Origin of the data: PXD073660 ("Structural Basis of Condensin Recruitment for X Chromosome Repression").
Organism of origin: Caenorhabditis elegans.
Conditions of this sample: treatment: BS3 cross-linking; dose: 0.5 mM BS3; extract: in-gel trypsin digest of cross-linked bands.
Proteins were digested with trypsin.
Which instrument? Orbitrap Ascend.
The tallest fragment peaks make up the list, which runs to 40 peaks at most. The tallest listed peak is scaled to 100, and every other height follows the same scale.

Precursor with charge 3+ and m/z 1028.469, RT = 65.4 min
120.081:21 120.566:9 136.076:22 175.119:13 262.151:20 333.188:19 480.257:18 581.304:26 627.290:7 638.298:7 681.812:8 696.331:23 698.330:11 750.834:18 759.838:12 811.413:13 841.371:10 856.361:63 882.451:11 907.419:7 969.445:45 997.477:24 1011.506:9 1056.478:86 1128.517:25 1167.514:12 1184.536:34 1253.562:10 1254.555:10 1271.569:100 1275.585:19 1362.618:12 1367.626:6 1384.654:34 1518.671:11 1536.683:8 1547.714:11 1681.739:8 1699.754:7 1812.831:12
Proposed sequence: MSTLH(cam)ALADMFSSSYLSQSLC(cam)DTFASR (low) / (cam)-MSTLHALADMFSSSYLSQSLC(cam)DTFASR (very low) / M(cam)STLHALADMFSSSYLSQSLC(cam)DTFASR (very low)
Measured neutral mass: 3082.385 Da
Fragment annotation (first sequence):
175.12: y1 +R
262.15: y2 +S
333.19: y3 +A
480.26: y4 +F
581.30: y5 +T
696.33: y6 +D
856.36: y7 +C(cam)
969.45: y8 +L
1056.48: y9 +S
1184.54: y10 +Q
1271.57: y11 +S
1384.65: y12 +L
1547.71: y13 +Y
627.29: b5
698.33: b6 +A
811.41: b7 +L
882.45: b8 +A
997.48: b9 +D
1128.52: b10 +M
1275.59: b11 +F
638.30: b11++
1362.62: b12 +S
681.81: b12++
1536.68: b14 +SS
1699.75: b15 +Y
1812.83: b16 +L
1167.51: y10-NH3
1253.56: y11-H2O
1367.63: y12-NH3
1518.67: b14-H2O
759.84: b14-H2O++
1681.74: b15-H2O
841.37: b15-H2O++
120.08: immonium F
136.08: immonium Y
1254.56: y11-H2O isotope